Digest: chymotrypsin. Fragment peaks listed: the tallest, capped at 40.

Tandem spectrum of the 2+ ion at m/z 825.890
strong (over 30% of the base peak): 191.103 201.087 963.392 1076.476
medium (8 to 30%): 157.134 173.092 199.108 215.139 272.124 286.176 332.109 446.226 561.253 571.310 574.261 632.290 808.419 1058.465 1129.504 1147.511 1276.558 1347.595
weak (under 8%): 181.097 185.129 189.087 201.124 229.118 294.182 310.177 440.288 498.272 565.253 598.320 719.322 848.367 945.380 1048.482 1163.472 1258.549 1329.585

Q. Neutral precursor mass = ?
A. 1649.765 Da, calculated as (m/z − 1.00728) × 2.

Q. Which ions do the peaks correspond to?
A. LA-CO internal = 157.134; y2-H2O = 173.092; LA internal = 185.129; b2 = 189.087; y2 = 191.103; AE internal = 201.087; DL-CO internal = 201.124; IT internal = 215.139; DL internal = 229.118; AEA internal = 272.124; y3-H2O = 286.176; SED internal = 332.109; b4 = 446.226; b5 = 561.253; b11-H2O++ = 565.253; b11++ = 574.261; b6 = 632.290; b7 = 719.322; b8 = 848.367; b9-H2O = 945.380; b9 = 963.392; a10 = 1048.482; b10-H2O = 1058.465; b10 = 1076.476; b11-H2O = 1129.504; b11 = 1147.511; b12-H2O = 1258.549; b12 = 1276.558; b13-H2O = 1329.585; b13 = 1347.595

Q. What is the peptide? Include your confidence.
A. TSKEDASEDLAEAITA
Match confidence: 0.99
Could also be: none in contention